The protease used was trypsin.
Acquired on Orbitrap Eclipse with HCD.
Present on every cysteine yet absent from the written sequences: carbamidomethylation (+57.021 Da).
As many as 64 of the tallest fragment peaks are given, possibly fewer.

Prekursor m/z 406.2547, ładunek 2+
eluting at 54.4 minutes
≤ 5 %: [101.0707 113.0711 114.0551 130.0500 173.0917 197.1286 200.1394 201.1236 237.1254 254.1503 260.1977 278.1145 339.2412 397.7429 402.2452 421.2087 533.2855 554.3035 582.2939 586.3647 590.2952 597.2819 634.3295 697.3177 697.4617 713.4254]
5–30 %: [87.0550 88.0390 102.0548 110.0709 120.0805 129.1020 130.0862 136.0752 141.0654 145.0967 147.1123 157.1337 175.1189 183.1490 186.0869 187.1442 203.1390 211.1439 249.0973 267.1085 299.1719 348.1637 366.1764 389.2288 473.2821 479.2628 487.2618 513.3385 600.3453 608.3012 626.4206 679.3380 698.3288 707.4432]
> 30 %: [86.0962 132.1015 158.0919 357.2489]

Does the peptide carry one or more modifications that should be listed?
No modification to report.

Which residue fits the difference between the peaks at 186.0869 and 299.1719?
For a gap of 113.0850, the match is leucine or isoleucine (L/I), with residue mass 113.0841.

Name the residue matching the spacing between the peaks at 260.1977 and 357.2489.
Taking the difference yields 97.0512, in agreement with proline (P), residue mass 97.0528.

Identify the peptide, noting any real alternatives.
NALGVPIK (0.99)

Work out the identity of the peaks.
{"immonium L/I": 86.0962, "a1": 87.0550, "y1-H2O": 129.1020, "y1-NH3": 130.0862, "y1": 147.1123, "a2": 158.0919, "int PI-CO": 183.1490, "b2": 186.0869, "int VP": 197.1286, "int PI": 211.1439, "int GVP": 254.1503, "y2": 260.1977, "b3": 299.1719, "y3-H2O": 339.2412, "y3": 357.2489, "prec-NH3^2": 397.7429, "y5": 513.3385, "y6": 626.4206, "y7": 697.4617}

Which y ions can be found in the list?
y1, y2, y3, y5, y6 and y7.

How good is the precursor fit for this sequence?
Calc. m/z 406.2554, error -1.8 ppm.